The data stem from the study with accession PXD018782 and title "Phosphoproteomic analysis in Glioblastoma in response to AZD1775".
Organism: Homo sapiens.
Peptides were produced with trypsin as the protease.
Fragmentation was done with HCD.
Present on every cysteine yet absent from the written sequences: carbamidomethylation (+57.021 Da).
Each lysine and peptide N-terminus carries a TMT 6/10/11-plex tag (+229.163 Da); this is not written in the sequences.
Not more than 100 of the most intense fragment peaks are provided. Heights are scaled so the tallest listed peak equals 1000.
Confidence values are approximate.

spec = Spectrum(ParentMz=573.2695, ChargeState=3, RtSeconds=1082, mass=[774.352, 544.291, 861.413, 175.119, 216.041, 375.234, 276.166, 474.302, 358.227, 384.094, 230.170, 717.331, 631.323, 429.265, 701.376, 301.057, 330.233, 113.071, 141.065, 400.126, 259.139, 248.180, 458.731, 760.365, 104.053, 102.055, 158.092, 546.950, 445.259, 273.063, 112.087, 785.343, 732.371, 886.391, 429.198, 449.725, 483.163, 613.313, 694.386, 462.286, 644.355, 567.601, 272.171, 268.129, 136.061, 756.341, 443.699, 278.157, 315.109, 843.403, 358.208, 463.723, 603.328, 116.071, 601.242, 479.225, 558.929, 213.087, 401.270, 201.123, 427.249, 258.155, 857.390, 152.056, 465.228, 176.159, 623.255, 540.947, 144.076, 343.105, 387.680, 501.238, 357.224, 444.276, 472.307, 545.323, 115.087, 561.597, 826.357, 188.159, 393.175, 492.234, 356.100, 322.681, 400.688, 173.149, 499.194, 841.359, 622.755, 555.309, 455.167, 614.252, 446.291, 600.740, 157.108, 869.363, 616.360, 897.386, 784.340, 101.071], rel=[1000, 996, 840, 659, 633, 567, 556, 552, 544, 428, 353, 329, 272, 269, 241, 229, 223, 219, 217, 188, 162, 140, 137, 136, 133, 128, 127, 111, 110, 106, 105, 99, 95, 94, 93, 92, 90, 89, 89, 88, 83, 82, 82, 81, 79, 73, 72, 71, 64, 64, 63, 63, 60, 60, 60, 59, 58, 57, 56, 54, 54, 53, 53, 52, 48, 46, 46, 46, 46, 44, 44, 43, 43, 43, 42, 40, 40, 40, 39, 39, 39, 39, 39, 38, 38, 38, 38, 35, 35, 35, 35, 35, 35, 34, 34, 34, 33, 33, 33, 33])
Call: GASQAGMTGY[+79.9663]GRPR (confidence 99%)
Modified residues: phosphorylation on Y10 | Elemental formula: C65[13C]4H114N22[15N]O24PS | Calculated mass: 1716.7970 Da | Precursor mass error: -6.0 ppm | Intensity explained: 27% | Bonds covered: 8 of 13 | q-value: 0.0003 | From protein: Transgelin (TAGLN, Q01995) | Protein positions: 184-197
Peak assignments:
101.07,immonium Q
104.05,immonium M
112.09,immonium R-NH3
157.11,y1-H2O+
158.09,y1-NH3+
175.12,y1+
216.04,immonium Y(ph)
230.17,whole tag
272.17,y2+
330.23,a2+
358.23,b2+
393.18,y6++
427.25,b3-H2O+
443.70,y7++
445.26,b3+
555.31,b4-H2O+
567.60,parent-NH3+++
616.36,a5+
644.36,b5+
701.38,b6+
785.34,y6+
869.36,y7-NH3+
886.39,y7+